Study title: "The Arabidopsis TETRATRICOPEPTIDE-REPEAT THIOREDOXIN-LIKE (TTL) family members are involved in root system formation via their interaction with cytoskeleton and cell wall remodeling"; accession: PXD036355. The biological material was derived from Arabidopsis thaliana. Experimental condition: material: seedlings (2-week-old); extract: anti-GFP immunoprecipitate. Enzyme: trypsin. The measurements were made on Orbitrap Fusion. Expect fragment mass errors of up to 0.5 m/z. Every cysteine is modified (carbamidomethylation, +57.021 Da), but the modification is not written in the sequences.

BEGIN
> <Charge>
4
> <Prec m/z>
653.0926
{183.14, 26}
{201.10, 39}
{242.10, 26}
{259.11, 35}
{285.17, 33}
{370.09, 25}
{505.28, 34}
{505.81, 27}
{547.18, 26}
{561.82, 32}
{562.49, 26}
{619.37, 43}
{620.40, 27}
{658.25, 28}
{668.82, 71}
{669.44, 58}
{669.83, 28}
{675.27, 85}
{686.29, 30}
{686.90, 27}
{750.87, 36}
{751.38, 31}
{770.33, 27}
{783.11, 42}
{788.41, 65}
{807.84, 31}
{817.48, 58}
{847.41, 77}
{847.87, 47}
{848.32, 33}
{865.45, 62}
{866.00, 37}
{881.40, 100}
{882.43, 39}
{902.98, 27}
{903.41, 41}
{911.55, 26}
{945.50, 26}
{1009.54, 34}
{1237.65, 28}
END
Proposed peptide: SKTTEQLQEEVVDLKGELFM(ox)LR
Reliability: 0.90
Alternative assignments: -
Monoisotopic mass: 2608.3418 Da
Error: -0.2 ppm
Matched intensity: 53%
Precursor neutral mass: 2608.341 Da
Fragment annotation:
ion	m/z
y7	881.40
b6	675.27
y14(2+)	847.41
y11(2+)	668.82
b7	788.41
b15(2+)	865.45
y10(2+)	619.37
y13(2+)	783.11
y7 13C	882.43
y8(2+)	505.28
y8	1009.54
y9(2+)	561.82
b6-NH3	658.25
y10	1237.65
b12(2+)	686.90
b7-H2O	770.33
b5	547.18
y15(2+)	911.55